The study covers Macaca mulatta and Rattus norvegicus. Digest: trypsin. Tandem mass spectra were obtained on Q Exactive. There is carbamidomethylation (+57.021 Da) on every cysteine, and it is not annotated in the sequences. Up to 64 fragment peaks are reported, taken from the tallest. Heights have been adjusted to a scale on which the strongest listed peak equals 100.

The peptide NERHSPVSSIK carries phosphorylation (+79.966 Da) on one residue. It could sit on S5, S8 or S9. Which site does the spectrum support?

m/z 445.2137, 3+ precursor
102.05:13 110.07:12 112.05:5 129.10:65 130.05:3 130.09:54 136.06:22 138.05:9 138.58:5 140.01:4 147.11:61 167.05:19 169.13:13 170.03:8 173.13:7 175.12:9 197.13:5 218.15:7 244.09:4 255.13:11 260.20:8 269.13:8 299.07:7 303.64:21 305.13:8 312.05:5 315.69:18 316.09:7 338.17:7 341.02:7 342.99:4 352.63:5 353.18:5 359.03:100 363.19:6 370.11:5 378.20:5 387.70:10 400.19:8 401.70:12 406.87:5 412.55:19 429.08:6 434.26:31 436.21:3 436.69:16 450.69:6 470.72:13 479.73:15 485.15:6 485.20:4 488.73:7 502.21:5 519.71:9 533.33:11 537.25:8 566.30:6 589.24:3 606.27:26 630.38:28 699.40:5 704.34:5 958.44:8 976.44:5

The evidence from y6++ at 315.69, y4+ at 434.26 and y6+ at 630.38 fits S5 and not S8. The site that agrees with y6++ at 315.69, y4+ at 434.26 and y6+ at 630.38 is S5 and not S9. Answer: S5 (NERHS[+79.9663]PVSSIK).

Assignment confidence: near certain, 99%
Fragment annotation:
129.10  y1-H2O+
147.11  y1+
130.09  y1-NH3+
434.26  y4+
630.38  y6+
606.27  b5-H3PO4+
303.64  b5-H3PO4++
412.55  precursor-H3PO4+++
315.69  y6++
102.05  Imm-E
169.13  internal PV-CO
110.07  Imm-H
401.70  b7-H3PO4++
533.33  y5+
400.19  b3+
260.20  y2+
269.13  b4++
537.25  b4+
488.73  b9-H3PO4++
450.69  b7++
197.13  internal PV
352.63  b5++
699.40  y7-H3PO4+
976.44  b9-H3PO4+
244.09  b2+